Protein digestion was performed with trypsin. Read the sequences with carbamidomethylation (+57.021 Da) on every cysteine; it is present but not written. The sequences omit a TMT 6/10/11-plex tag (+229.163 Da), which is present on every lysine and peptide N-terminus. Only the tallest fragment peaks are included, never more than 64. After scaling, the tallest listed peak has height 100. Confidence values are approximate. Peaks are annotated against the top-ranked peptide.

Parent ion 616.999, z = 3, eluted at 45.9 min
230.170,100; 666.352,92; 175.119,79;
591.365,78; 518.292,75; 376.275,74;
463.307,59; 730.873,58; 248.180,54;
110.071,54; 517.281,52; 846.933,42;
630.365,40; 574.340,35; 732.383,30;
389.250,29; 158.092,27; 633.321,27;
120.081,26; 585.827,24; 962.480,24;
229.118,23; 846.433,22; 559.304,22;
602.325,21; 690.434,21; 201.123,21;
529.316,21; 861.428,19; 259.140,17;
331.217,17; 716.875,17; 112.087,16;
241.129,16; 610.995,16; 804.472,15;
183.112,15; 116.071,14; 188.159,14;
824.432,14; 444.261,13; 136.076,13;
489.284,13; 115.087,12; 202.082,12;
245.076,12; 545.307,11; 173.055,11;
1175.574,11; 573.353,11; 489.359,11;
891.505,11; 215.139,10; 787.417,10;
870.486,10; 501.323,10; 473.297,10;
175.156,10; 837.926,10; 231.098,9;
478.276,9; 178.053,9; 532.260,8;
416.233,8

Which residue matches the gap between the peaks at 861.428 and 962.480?
Spacing 101.052 -> threonine (T), residue mass 101.048.

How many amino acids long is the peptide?
Residues: 14.

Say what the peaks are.
175.12 → y(1)
389.25 → y(3)
518.29 → y(4)
633.32 → y(5)
732.38 → y(6)
861.43 → y(7)
962.48 → y(8)
331.22 → b(1)
517.28 → b(3)
630.37 → b(4)
444.26 → b(6)++
559.30 → b(8)++
666.35 → b(10)++
730.87 → b(11)++
787.42 → b(12)++
158.09 → y(1)-NH3
259.14 → y(2)-NH3
870.49 → b(6)-NH3
489.28 → a(3)
611.00 → precursor-H2O+++
201.12 → int. EV-CO
215.14 → int. LT
229.12 → int. EV
231.10 → int. TE
245.08 → int. DE
112.09 → R-NH3 immonium
230.17 → intact tag

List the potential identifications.
TGELTRTEVDELTR
Match probability: 99%